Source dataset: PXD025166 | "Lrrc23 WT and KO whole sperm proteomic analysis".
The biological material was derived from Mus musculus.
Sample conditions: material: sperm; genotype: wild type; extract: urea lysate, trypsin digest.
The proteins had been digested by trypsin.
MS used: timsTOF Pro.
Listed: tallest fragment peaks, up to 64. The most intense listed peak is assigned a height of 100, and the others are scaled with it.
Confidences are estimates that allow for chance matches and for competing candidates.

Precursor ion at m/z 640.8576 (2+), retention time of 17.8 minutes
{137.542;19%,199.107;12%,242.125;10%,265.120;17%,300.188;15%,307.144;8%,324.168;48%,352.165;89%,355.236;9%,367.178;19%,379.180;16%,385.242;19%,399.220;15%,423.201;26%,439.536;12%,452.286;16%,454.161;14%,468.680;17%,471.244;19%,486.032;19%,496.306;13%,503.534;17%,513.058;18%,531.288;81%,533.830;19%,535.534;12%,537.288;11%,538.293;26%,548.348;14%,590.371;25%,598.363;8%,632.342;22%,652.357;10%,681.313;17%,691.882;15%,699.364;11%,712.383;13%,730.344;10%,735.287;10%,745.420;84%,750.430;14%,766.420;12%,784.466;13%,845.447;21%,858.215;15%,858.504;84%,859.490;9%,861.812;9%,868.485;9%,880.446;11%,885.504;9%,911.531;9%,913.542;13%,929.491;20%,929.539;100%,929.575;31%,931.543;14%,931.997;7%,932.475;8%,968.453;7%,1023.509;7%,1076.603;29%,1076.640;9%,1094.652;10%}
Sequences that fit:
- (cam)-FFALLTPTWK: fair, 80%
Peaks accounted for:
mz,ion
199.11,TP internal
324.17,a2
352.17,b2
423.20,b3
531.29,y4
632.34,y5
745.42,y6
750.43,b6
858.50,y7
911.53,y8-18
929.54,y8
1076.60,y9